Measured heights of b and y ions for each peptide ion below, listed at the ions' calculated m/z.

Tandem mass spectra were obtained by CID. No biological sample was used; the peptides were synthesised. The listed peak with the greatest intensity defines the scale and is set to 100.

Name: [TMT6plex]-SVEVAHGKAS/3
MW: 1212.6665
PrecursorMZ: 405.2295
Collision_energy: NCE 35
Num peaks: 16
177.087 13 y2
250.135 60 y5++
285.653 20 y6++
305.182 7 y3
335.188 47 y7++
362.203 53 y4
416.271 13 b2
426.742 33 b6++
455.253 13 b7++
499.262 60 y5
519.301 53 b8++
545.313 100 b3
554.819 60 b9++
570.299 27 y6
644.382 53 b4
715.419 47 b5

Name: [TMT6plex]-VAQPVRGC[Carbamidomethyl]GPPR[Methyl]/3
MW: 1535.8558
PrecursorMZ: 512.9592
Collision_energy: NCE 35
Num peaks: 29
189.135 16 y1
192.124 1 y3++
286.187 4 y2
300.650 3 y5++
329.160 7 y6++
329.239 20 b1
383.240 13 y3
400.276 26 b2
407.211 8 y7++
440.262 63 y4
440.782 2 b6++
469.293 21 b7++
505.272 22 y9++
528.334 83 b3
549.308 15 b8++
569.301 21 y10++
577.819 100 b9++
600.292 14 y5
604.819 75 y11++
625.387 9 b4
626.345 52 b10++
657.314 72 y6
674.872 52 b11++
724.456 19 b5
813.415 2 y7
880.557 2 b6
937.578 3 b7
1137.595 1 y10
1154.630 1 b9

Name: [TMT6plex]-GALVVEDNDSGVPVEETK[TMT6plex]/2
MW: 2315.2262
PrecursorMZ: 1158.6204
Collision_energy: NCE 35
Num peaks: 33
358.229 7 b2
376.276 4 y1
471.313 25 b3
477.323 10 y2
570.381 36 b4
606.366 10 y3
669.450 23 b5
702.364 1 y11++
735.409 11 y4
798.492 37 b6
834.477 2 y5
913.519 97 b7
931.530 100 y6
1027.562 7 b8
1030.598 6 y7
1087.620 10 y8
1142.589 31 b9
1174.652 53 y9
1229.621 5 b10
1286.643 9 b11
1289.679 9 y10
1385.711 54 b12
1403.722 79 y11
1482.764 1 b13
1518.749 33 y12
1581.832 5 b14
1647.791 14 y13
1710.875 6 b15
1746.859 16 y14
1839.917 5 b16
1845.928 5 y15
1940.965 2 b17
1959.012 3 y16

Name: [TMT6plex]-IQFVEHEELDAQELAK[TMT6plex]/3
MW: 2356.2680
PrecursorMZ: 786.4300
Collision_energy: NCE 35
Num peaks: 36
343.254 4 b1
376.276 25 y1
447.313 43 y2
471.313 2 b2
492.279 12 b6++
556.801 17 b7++
560.397 41 y3
618.381 1 b3
621.322 50 b8++
623.348 2 y9++
677.864 37 b9++
687.869 1 y10++
689.440 34 y4
717.450 10 b4
735.377 84 b10++
756.399 5 y11++
770.896 39 b11++
817.498 20 y5
820.920 4 y12++
834.925 59 b12++
846.492 17 b5
870.454 1 y13++
888.535 22 y6
899.446 100 b13++
955.989 43 b14++
983.551 9 b6
991.507 52 b15++
1003.562 21 y7
1008.018 4 y15++
1112.594 3 b7
1116.646 8 y8
1241.636 1 b8
1245.689 3 y9
1354.720 1 b9
1469.747 2 b10
1540.785 3 b11

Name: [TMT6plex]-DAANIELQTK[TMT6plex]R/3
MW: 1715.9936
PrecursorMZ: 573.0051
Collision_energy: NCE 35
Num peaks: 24
175.119 3 y1
266.692 1 y2++
317.216 2 y3++
345.197 10 b1
381.245 2 y4++
416.234 8 b2
437.787 100 y5++
487.271 8 b3
502.309 3 y6++
532.377 1 y2
558.851 30 y7++
601.314 30 b4
615.872 3 y8++
633.424 2 y3
651.391 6 y9++
686.909 34 y10++
714.398 15 b5
761.483 3 y4
771.948 28 b10++
843.441 45 b6
874.567 4 y5
956.525 5 b7
1003.610 3 y6
1084.584 2 b8

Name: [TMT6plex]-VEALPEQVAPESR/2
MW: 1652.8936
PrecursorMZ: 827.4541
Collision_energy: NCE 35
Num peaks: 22
262.151 9 y2
329.239 11 b1
458.281 30 b2
488.246 13 y4
506.757 1 y9++
529.318 49 b3
559.283 10 y5
642.402 78 b4
658.352 5 y6
739.455 2 b5
786.410 20 y7
868.498 14 b6
915.453 2 y8
996.556 10 b7
1012.506 100 y9
1095.625 14 b8
1125.590 19 y10
1166.662 29 b9
1196.627 27 y11
1325.670 26 y12
1392.757 14 b11
1479.789 4 b12

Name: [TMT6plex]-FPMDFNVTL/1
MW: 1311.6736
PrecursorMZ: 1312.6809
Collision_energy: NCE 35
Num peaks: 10
377.239 6 b1
474.291 2 b2
605.332 12 b3
720.359 100 b4
839.397 3 y7
867.427 20 b5
936.450 33 y8
981.470 70 b6
1080.539 99 b7
1181.586 46 b8

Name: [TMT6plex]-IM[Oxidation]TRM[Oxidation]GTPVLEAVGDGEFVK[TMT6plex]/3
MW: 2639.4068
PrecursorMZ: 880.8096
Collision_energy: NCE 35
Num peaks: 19
376.276 44 y1
475.344 22 y2
622.413 33 y3
681.378 22 b10++
745.899 22 b11++
746.416 33 y12++
751.455 11 y4
781.418 56 b12++
808.477 100 y5
830.952 78 b13++
845.467 22 y14++
916.976 33 b15++
923.504 22 y6
945.487 11 b16++
980.525 67 y7
1010.008 22 b17++
1052.543 11 b7
1079.593 22 y8
1150.631 22 y9

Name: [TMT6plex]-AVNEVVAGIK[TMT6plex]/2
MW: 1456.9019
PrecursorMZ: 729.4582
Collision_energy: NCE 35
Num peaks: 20
301.207 28 b1
358.747 3 y5++
376.276 100 y1
400.276 33 b2
472.803 6 y7++
489.360 19 y2
514.319 24 b3
546.381 70 y3
617.418 89 y4
643.361 84 b4
716.487 74 y5
742.430 71 b5
815.555 50 y6
841.498 93 b6
912.535 63 b7
944.598 26 y7
969.557 40 b8
1058.641 64 y8
1082.641 52 b9
1157.709 34 y9

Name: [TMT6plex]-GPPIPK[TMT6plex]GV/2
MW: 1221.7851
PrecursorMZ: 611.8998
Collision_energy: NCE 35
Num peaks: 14
287.192 23 b1
315.213 3 y4++
384.244 4 b2
468.808 58 y7++
481.297 2 b3
524.850 29 b6++
532.366 6 y3
553.360 16 b7++
594.381 58 b4
629.418 100 y4
742.502 5 y5
839.555 13 y6
936.608 49 y7
1048.692 2 b6